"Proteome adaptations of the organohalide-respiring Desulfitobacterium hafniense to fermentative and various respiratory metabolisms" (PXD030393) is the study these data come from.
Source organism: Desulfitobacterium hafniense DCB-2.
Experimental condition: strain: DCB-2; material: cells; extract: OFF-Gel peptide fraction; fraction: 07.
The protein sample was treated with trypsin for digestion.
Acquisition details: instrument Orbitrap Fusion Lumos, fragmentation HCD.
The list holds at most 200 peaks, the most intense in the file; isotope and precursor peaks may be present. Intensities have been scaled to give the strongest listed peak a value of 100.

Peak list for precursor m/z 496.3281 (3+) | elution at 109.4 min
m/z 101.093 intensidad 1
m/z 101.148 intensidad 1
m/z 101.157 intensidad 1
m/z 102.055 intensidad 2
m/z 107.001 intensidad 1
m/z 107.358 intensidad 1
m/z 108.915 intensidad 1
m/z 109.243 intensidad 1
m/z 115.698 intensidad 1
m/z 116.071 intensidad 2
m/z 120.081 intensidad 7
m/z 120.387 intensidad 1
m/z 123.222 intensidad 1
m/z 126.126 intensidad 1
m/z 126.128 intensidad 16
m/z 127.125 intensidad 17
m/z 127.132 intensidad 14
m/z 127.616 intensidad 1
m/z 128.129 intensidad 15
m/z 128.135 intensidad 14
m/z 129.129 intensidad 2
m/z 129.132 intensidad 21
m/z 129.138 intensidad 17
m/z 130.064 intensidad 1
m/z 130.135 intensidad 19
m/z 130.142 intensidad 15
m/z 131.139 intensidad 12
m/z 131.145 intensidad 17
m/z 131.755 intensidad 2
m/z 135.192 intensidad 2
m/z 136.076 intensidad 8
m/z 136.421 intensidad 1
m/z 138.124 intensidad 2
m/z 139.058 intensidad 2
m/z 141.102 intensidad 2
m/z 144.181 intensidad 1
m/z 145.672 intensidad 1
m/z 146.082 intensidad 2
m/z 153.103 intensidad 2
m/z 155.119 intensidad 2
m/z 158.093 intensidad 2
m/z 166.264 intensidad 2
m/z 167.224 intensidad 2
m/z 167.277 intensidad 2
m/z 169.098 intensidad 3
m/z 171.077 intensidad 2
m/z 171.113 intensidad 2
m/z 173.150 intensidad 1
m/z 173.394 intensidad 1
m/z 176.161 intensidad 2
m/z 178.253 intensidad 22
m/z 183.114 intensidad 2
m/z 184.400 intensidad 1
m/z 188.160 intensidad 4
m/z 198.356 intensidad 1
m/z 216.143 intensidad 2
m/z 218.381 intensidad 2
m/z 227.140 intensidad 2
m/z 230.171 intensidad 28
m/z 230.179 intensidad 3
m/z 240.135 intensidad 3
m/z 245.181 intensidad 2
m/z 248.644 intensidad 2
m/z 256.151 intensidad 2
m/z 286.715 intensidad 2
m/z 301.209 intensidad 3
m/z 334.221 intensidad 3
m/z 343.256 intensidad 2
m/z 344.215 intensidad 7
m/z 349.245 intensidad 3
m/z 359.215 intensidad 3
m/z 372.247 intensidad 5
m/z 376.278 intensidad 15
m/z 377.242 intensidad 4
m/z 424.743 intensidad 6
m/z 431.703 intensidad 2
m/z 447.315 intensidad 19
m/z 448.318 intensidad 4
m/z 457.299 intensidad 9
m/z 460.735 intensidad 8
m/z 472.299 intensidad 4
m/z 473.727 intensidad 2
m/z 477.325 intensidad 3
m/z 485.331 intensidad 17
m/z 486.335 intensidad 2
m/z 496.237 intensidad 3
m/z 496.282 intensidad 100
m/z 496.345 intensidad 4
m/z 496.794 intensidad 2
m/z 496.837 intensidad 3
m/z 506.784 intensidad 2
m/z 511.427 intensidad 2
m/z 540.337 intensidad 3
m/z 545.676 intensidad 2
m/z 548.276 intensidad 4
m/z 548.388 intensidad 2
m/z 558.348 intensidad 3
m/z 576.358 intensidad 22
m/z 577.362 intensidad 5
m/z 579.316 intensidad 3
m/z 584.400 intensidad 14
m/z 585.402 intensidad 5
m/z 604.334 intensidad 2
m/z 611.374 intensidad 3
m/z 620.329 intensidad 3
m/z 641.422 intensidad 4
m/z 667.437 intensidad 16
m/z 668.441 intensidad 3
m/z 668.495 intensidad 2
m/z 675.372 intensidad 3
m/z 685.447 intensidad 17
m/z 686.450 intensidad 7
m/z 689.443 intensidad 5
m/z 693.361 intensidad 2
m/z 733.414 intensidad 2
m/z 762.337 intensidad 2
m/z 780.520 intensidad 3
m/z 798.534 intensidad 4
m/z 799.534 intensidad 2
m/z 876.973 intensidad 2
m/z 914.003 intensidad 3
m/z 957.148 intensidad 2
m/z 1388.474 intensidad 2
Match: [+229.1629]-AALVTLIEAK[+229.1629] (almost certain, 99%)
Mods: a TMT 6/10/11-plex tag on the N-terminus and a TMT 6/10/11-plex tag on K10
Molecular formula: C63[13C]8H125N13[15N]2O18
Calculated monoisotopic mass: 1485.9536 Da
Intensity explained: 54%
Cleavages seen: 9 of 9
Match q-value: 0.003
Species: Desulfitobacterium hafniense
Order not fixed by the main ion series: none
Annotated peaks: 102.055: immonium E, 126.126: reporter ion, 126.128: reporter ion, 127.125: reporter ion, 127.132: reporter ion, 128.129: reporter ion, 128.135: reporter ion, 129.129: reporter ion, 129.132: reporter ion, 129.138: reporter ion, 130.135: reporter ion, 130.142: reporter ion, 131.139: reporter ion, 131.145: reporter ion, 230.171: whole tag, 301.209: b1, 372.247: b2, 376.278: y1, 447.315: y2, 448.318: y2+i, 485.331: b3, 486.335: b3+i, 558.348: y3-H2O, 576.358: y3, 577.362: y3+i, 584.400: b4, 585.402: b4+i, 667.437: b5-H2O, 668.441: b5-H2O+i, 685.447: b5, 686.450: b5+i, 689.443: y4, 780.520: b6-H2O, 798.534: b6, 799.534: b6+i